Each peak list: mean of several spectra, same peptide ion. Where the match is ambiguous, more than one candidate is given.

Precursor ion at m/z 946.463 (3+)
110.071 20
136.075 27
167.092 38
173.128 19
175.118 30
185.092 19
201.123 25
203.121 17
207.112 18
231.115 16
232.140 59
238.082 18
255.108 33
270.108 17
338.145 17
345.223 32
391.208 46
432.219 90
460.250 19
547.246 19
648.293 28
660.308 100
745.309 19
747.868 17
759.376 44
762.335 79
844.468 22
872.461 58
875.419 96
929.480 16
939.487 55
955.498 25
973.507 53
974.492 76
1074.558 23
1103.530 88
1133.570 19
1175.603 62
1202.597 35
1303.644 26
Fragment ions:
136.08,imm Y
173.13,TV-CO internal
175.12,y1
201.12,TV internal
207.11,a2
232.14,y2
270.11,PGD internal
391.21,b3
432.22,y4
547.25,y5
648.29,y6
660.31,b6
745.31,y7-NH3
759.38,b7
762.34,y7
844.47,a8
872.46,b8
875.42,y8
955.50,b9-H2O
973.51,b9
974.49,y9
1074.56,b10
1103.53,y10
1202.60,y11
1303.64,y12
Peptide call: AYRPGDVLTTMS[Carbamidomethyl]GQTVEVLNTDAEGR
How sure: 99%
Modifications: carbamidomethylation on S12 | Elemental formula: C118H193N35O44S | Calculated monoisotopic mass: 2836.3661 Da | Organism: Escherichia coli | Order taken from the database: A1-R3, P4-D6, M11-Q14, A23-E24

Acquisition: Material from Escherichia coli was analysed. Fragmentation was done with HCD.